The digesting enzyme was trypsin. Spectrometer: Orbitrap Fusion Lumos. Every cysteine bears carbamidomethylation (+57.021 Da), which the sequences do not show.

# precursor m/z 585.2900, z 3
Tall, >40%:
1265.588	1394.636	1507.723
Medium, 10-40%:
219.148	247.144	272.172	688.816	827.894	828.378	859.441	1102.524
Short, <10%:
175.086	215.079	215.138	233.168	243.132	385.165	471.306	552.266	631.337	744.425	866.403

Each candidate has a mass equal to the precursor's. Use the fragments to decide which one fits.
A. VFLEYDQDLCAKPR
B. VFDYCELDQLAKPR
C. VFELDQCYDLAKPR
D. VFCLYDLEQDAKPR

A; VFLEYDQDLCAKPR. Matches among the b and y ions: 11 for A, 5 for B, 6 for C and 5 for D.

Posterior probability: 0.99
Explained peaks:
| m/z | ion |
|---|---|
| 215.14 | LE-CO internal |
| 219.15 | a2+ |
| 243.13 | LE internal |
| 247.14 | b2+ |
| 272.17 | y2+ |
| 471.31 | y4+ |
| 552.27 | y13+++ |
| 631.34 | y5+ |
| 688.82 | y11-H2O++ |
| 744.43 | y6+ |
| 827.89 | y13++ |
| 859.44 | y7+ |
| 1102.52 | y9+ |
| 1265.59 | y10+ |
| 1394.64 | y11+ |
| 1507.72 | y12+ |